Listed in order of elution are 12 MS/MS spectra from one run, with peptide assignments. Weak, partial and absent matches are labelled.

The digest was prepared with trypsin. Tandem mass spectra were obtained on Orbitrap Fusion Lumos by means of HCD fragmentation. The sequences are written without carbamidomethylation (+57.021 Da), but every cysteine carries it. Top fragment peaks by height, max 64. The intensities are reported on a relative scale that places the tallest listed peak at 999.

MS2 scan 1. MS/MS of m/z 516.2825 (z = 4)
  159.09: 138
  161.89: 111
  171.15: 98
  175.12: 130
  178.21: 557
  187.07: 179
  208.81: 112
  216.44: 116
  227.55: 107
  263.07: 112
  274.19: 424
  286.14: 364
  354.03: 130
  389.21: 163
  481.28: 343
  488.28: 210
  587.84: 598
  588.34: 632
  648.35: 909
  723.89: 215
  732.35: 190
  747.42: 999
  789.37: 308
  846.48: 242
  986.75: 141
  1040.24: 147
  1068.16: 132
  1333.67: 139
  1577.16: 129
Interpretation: RIKHPSEIVNVGDEVDVR
Estimated probability: 0.90
Other contenders: none in contention
Theoretical neutral mass: 2061.0967 Da
Matched intensity: 37%
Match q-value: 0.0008
Stretches of unproven order: R1-I8, V9-N10, D13-E14
Fragment assignments: b10^2 isotope 588.34, b10^2 587.84, y2 274.19, b8^2 481.28, y7 789.37, y4 488.28, y6 732.35, y3 389.21, y1 175.12

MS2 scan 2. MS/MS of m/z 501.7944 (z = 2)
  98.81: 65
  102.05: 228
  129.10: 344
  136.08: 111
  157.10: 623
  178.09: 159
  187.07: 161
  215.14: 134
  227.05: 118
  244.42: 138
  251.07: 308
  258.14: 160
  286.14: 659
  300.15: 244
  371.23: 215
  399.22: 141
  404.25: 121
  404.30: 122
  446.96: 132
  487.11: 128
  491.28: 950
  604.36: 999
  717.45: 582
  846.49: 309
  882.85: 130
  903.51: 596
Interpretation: VGEIISGTVK
Estimated probability: 0.99
Other contenders: none in contention
Theoretical neutral mass: 1001.5757 Da
Matched intensity: 80%
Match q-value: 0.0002
Stretches of unproven order: G7-K10
Fragment assignments: y6 604.36, y5 491.28, b3 286.14, b2 157.10, y9 903.51, y7 717.45, a2 129.10, y8 846.49, internal GEI 300.15, immonium E 102.05, a4 371.23, internal GE 187.07, a3 258.14, b4 399.22, y4 404.25

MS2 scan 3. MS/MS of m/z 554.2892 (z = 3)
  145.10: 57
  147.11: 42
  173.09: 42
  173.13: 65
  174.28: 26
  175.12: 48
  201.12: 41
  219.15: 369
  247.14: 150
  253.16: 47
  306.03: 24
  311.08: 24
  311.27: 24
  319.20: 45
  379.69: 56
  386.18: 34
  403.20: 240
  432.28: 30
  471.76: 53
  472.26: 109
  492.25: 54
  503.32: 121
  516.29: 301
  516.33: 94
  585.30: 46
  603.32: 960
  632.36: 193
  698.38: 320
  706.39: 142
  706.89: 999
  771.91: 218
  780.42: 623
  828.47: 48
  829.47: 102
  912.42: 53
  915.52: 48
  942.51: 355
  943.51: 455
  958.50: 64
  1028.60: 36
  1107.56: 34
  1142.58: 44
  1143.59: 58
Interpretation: YSHIEGVGSVEAITAK
Estimated probability: 0.90
Other contenders: none in contention
Theoretical neutral mass: 1659.8468 Da
Matched intensity: 12%
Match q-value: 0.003
Stretches of unproven order: Y1-E5, G6-V10, T14-A15
Fragment assignments: y11^2 516.29, y6 632.36, y5 503.32, b9-H2O 912.42, y3 319.20, y1 147.11, y2-NH3 201.12, y4 432.28
Likely also present: VFLRPGTGNISINNR/3 at m/z 553.31, with y1 175.12, b2 247.14, y3 403.20, b4 516.33, y5 603.32, b8 828.47, b9 942.51, y11 1142.58

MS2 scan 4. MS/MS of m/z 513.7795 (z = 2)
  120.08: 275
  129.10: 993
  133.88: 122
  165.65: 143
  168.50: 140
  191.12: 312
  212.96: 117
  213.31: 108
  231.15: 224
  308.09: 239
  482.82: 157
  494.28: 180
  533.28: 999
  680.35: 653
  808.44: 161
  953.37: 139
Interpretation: AFKFPFRN
Estimated probability: 0.90
Other contenders: none in contention
Theoretical neutral mass: 1025.5447 Da
Matched intensity: 52%
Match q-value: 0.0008
Stretches of unproven order: A1-F2, P5-N8
Fragment assignments: y4 533.28, y5 680.35, a2 191.12, immonium F 120.08, b4 494.28, y6 808.44

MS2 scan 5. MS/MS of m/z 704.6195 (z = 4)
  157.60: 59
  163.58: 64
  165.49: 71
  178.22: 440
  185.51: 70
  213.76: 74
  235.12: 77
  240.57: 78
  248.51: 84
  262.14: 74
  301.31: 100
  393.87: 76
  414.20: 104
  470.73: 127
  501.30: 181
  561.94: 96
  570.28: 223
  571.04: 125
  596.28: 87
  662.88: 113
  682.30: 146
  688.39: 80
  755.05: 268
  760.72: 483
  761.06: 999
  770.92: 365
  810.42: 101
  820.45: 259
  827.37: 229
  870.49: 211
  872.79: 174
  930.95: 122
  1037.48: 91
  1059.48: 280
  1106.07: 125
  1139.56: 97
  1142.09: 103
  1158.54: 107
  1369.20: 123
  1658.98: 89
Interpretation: EAGLPHTDAGQVVTDNEKQTLLTHLK
Estimated probability: 0.60
Other contenders: none in contention
Fragment assignments: y13^2 770.92, b11-H2O 1059.48, y14^2 820.45, y20^2 1106.07, y11^2 662.88, b12-H2O 1158.54, b20-H2O^2 1037.48

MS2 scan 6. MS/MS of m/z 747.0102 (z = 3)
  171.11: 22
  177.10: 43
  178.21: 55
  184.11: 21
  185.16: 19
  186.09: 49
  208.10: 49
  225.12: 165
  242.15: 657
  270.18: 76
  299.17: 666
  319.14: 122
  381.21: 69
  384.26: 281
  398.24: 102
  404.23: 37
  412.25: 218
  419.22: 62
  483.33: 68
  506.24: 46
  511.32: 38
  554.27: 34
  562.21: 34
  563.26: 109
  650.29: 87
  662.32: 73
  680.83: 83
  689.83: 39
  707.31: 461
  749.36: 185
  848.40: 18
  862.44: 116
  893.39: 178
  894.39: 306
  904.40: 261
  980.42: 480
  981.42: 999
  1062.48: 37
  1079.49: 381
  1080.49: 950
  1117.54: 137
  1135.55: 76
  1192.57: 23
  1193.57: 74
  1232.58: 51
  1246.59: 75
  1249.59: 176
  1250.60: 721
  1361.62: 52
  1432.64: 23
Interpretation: GFNIPDYADEPATAEEKESR
Estimated probability: 0.90
Other contenders: none in contention
Theoretical neutral mass: 2238.0077 Da
Matched intensity: 13%
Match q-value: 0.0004
Stretches of unproven order: G1-N3, P5-Y7, P11-T13, A14-R20
Fragment assignments: b18-H2O^2 980.42, y16^2 904.40, y10 1117.54, b3 319.14, y11 1246.59, y12 1361.62, a2 177.10, y13 1432.64, y7 848.40
Likely also present: LQGIVSWGSGCAQK/2 at m/z 745.87, with b2 242.15, b3 299.17, b4 412.25, y4 506.24, b5 511.32, y5 563.26, y6 650.29, y7 707.31, y8 893.39, y10 1079.49, y11 1192.57, y12 1249.59

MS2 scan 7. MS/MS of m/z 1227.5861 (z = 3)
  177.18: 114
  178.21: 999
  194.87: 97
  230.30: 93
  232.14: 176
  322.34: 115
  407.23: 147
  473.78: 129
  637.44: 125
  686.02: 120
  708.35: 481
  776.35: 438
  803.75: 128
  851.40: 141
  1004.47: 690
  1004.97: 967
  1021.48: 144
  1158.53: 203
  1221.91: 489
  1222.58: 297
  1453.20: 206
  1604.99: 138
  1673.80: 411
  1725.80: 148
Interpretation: [Gln->pyro-Glu]-QVLTQQYGVESSRVDSVGYGETRPVADNATEEGR
Estimated probability: 0.60
Other contenders: none in contention
Fragment assignments: y19^2 isotope 1004.97, y19^2 1004.47, precursor-NH3^3 1221.91, y13^2 708.35, y7 776.35, b15 1673.80, b27^2 1453.20, y11 1158.53, y2 232.14, b4-H2O 407.23

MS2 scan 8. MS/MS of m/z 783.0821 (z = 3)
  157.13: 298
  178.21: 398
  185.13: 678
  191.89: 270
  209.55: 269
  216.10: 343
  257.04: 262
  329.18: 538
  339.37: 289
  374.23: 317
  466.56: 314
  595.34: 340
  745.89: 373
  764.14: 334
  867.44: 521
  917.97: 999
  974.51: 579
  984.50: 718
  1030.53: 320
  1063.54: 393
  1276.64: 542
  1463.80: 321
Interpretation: LASQLTGWTLNVMTEKDIQAK
Estimated probability: 0.90
Other contenders: none in contention
Theoretical neutral mass: 2346.2253 Da
Matched intensity: 56%
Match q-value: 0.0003
Stretches of unproven order: L1-A2, S3-Q4, G7-W8, T9-L10, N11-V12, M13-K21
Fragment assignments: y16^2 917.97, b2 185.13, y17^2 974.51, y11 1276.64, y3-NH3 329.18, y15^2 867.44, y9 1063.54, y13^2 745.89, internal SQ 216.10, a2 157.13

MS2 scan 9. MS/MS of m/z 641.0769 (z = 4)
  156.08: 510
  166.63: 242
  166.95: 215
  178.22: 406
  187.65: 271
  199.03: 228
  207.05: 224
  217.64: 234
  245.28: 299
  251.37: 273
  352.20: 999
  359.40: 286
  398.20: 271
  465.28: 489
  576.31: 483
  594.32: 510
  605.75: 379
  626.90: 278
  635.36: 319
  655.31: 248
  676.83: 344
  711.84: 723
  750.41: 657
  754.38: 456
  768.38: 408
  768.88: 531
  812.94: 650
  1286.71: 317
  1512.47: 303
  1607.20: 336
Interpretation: AIQCHNKQELEALFEGVELPVH
Estimated probability: 0.90
Other contenders: none in contention
Theoretical neutral mass: 2560.2744 Da
Matched intensity: 45%
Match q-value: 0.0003
Stretches of unproven order: A1-A12, F14-E15, G16-V17, P20-V21
Fragment assignments: y3 352.20, b12^2 711.84, y7 750.41, b13^2 isotope 768.88, y5 594.32, y1 156.08, y4 465.28, y5-H2O 576.31, b13^2 768.38

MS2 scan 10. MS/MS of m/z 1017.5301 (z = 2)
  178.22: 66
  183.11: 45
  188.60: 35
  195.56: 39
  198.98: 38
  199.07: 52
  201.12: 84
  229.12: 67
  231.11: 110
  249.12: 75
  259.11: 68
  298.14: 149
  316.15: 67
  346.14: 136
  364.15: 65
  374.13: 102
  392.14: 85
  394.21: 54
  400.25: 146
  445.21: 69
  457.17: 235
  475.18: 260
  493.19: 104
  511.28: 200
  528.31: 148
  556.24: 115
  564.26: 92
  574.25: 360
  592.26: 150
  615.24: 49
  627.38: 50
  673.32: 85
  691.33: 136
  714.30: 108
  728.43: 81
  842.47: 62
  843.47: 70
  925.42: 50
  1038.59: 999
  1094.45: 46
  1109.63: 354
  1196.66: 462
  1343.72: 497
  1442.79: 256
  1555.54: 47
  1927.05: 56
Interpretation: EFDTVVFSAPVNTVQGPVK
Estimated probability: 0.99
Other contenders: none in contention
Theoretical neutral mass: 2033.0470 Da
Matched intensity: 79%
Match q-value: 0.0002
Stretches of unproven order: E1-D3, P10-V11, G16-K19
Fragment assignments: y10 1038.59, y13 1343.72, y12 1196.66, b5-H2O 574.25, y11 1109.63, b4-H2O 475.18, y14 1442.79, y5-NH3 511.28, b5 592.26, internal DTV-H2O 298.14, y5 528.31, y4 400.25, b6 691.33, b4 493.19, b3-H2O 374.13, a5 564.26, b6-H2O 673.32, b3 392.14, internal TV 201.12, y7 728.43, a2 249.12, b2-H2O 259.11, internal DTV 316.15, a3 364.15, y8 842.47, y6 627.38, b8 925.42, internal TV-H2O 183.11

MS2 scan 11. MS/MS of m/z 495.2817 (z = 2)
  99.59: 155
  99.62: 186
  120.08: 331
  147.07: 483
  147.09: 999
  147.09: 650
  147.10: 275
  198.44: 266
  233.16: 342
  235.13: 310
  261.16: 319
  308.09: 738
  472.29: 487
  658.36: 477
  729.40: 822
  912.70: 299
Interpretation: LFAWPSLR
Estimated probability: 0.90
Other contenders: none in contention
Theoretical neutral mass: 988.5494 Da
Matched intensity: 39%
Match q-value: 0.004
Stretches of unproven order: L1-F2, P5-R8
Fragment assignments: y6 729.40, y4 472.29, y5 658.36, a2 233.16, immonium F 120.08, b2 261.16

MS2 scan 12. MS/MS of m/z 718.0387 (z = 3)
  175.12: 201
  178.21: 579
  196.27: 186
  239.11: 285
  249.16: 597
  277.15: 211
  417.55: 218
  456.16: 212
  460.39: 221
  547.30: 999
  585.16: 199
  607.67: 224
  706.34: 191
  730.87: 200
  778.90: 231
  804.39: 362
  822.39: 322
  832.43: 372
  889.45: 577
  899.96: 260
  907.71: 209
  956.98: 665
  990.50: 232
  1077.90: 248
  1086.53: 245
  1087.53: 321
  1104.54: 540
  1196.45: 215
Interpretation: IYASTTNALINTGDGIGMALR
Estimated probability: 0.90
Other contenders: none in contention
Theoretical neutral mass: 2151.0994 Da
Matched intensity: 53%
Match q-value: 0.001
Stretches of unproven order: I1-Y2, A3-A8, D14-I16, G17-L20
Fragment assignments: y5 547.30, a2 249.16, y9 889.45, y11 1104.54, y8 832.43, b8-H2O 804.39, b8 822.39, y11-H2O isotope 1087.53, y11-H2O 1086.53, y10 990.50, b2 277.15, y1 175.12